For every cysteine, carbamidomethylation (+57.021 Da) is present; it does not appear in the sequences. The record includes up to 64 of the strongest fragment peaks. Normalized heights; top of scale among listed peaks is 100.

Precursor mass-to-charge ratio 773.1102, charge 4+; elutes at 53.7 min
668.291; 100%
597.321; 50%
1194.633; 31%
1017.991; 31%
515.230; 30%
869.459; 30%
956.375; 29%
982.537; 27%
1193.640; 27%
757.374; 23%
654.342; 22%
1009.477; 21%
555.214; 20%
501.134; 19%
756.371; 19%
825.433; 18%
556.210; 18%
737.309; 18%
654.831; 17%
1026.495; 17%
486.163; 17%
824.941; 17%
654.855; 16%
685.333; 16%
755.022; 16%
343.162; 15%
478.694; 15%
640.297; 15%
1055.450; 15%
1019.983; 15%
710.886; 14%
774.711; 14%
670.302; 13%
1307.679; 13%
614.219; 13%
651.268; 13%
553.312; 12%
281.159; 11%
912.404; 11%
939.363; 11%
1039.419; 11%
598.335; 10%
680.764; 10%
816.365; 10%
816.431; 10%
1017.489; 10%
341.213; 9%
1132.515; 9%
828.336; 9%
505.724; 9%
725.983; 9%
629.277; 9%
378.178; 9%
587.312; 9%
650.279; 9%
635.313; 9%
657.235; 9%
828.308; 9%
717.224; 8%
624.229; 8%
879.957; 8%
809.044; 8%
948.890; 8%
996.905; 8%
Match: no reliable match
Measured neutral mass: 3088.412 Da

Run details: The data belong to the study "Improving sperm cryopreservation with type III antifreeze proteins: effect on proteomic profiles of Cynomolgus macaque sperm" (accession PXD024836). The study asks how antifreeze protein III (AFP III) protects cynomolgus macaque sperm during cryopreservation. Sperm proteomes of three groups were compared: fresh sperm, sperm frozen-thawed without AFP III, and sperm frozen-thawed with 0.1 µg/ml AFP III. Sample details: organism: Macaca fascicularis; material: sperm. Proteins were cut into peptides with trypsin. The mass spectrometer was timsTOF Pro.